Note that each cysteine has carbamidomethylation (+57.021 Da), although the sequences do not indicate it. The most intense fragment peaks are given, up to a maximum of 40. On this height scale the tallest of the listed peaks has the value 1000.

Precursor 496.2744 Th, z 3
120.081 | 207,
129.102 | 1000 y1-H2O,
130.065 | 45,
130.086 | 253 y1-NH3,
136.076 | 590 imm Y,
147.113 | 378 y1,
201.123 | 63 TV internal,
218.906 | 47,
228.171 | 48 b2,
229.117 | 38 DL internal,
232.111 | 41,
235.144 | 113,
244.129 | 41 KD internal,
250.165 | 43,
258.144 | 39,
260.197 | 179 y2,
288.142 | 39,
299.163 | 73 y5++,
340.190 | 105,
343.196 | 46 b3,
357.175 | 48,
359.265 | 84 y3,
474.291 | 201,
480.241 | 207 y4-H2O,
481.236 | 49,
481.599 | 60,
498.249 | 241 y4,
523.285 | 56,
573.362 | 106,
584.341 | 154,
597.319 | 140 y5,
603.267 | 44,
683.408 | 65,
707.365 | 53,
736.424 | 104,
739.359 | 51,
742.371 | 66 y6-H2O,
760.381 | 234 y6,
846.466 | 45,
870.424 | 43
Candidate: VKDLATVYVDVLK plus an aluminium ion in place of three protons (+23.958 Da), site not determined
Conf.: 0.90
Competing matches: -
Protein match: Apolipoprotein A-I (APOA1, P02647) | Protein's organism: Homo sapiens | Observed mass: 1485.801 Da

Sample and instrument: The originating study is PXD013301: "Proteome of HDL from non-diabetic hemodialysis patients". The sample is from Homo sapiens. Sample conditions: material: HDL from plasma; clinical group: healthy control (potential kidney donor). Protease: trypsin. The peptides were measured on Q Exactive.